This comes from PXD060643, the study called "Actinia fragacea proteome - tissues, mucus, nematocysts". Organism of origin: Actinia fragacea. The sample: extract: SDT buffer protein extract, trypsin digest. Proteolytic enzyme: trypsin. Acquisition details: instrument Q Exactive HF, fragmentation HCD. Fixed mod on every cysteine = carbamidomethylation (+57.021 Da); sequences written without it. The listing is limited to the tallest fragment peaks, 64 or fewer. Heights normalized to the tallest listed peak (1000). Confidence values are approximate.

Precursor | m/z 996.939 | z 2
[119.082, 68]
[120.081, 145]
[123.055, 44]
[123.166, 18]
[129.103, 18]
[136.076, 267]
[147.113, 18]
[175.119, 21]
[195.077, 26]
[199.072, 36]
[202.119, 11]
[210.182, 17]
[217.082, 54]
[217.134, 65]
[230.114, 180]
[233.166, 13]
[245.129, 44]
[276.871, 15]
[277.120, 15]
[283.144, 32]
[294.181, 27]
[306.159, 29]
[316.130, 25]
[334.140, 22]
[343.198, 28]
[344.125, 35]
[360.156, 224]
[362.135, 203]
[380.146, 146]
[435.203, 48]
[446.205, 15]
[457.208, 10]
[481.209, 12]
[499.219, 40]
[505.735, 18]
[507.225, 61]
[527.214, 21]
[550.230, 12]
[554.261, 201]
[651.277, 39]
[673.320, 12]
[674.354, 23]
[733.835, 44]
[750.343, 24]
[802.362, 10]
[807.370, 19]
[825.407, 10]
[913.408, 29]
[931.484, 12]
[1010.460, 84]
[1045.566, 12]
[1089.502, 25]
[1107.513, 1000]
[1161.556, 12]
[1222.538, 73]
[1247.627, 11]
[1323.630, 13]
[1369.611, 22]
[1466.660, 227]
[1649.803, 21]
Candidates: no confident match